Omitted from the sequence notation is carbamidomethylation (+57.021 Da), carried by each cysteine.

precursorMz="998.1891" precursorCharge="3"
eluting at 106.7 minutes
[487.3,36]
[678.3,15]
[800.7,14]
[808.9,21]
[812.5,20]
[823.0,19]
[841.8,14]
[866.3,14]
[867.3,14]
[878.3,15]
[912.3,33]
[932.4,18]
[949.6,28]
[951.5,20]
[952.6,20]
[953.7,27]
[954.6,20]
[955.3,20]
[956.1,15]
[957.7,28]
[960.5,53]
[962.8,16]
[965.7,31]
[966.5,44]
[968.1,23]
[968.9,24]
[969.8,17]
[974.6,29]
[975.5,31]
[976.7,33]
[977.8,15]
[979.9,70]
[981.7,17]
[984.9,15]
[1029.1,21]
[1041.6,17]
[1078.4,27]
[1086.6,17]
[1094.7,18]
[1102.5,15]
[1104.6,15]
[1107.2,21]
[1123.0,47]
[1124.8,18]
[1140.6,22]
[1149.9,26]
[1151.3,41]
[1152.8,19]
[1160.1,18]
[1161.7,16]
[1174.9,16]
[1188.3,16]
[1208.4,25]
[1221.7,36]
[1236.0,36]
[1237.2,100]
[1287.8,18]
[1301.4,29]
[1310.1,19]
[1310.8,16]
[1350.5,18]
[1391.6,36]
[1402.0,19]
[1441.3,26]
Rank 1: IPYFPANQEILQKVEVEYETLPGWK with an M+1 precursor (weak) / IPYFPAN(deam)QEILQKVEVEYETLPGWK (very weak) / IPYFPANQ(deam)EILQKVEVEYETLPGWK (very weak)
Neutral mass: 2991.545 Da (M+1 peak)
Marked peaks under the best match: 487.3 y4 | 1221.7 y10 | 1350.5 y11 | 966.5 y16^2 | 1236.0 y21^2 | 1310.1 y22^2 | 1391.6 y23^2 | 960.5 y24^3 | 1104.6 y9-H2O | 812.5 y7-H2O or b14-H2O^2

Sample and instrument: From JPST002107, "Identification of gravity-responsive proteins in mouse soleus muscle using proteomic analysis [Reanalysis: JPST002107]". Species sampled: Mus musculus. Proteins were subjected to digestion with trypsin. Note that the data were acquired on LTQ Orbitrap Elite with CID fragmentation. Low-resolution MS/MS; allow 0.5 m/z on fragment masses.